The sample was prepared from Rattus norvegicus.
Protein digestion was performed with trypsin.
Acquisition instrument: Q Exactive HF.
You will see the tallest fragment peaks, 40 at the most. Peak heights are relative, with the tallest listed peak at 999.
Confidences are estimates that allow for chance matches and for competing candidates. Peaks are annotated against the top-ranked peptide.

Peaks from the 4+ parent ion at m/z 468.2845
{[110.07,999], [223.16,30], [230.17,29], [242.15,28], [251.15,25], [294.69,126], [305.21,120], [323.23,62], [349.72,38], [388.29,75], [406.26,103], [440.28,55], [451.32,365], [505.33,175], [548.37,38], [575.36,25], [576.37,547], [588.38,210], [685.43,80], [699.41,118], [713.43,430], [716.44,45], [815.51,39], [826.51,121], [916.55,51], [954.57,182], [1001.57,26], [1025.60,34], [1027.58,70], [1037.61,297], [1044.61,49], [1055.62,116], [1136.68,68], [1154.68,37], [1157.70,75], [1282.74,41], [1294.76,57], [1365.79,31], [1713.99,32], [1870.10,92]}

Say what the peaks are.
- y1 +K(+304.21), 451.32
- y2 +H, 588.38
- y2 2+, 294.69
- y3 +Q, 716.44
- y4 +V, 815.51
- y5 +T, 916.55
- y6 +Q, 1044.61
- y7 +I, 1157.70
- y8 +H, 1294.76
- y9 +A, 1365.79
- b1 +(+304.21)-T, 406.26
- b2 +V, 505.33
- b3 +A, 576.37
- b4 +H, 713.43
- b5 +I, 826.51
- b6 +Q, 954.57
- b7 +T, 1055.62
- b8 +V, 1154.68
- b9 +Q, 1282.74
- y3-NH3, 699.41
- y6-NH3, 1027.58
- b7-H2O, 1037.61
- b8-H2O, 1136.68
- a3, 548.37
- a4, 685.43
- HI-CO internal, 223.16
- IQ internal, 242.15
- HI internal, 251.15
- Imm-H, 110.07
- whole tag, 305.21

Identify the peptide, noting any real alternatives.
(+304.21)-TVAHIQTVQHK(+304.21) (prob. 0.99)

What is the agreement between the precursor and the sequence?
Calculation gives m/z 468.2843, hence an error of +0.4 ppm.

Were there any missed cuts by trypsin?
No, none.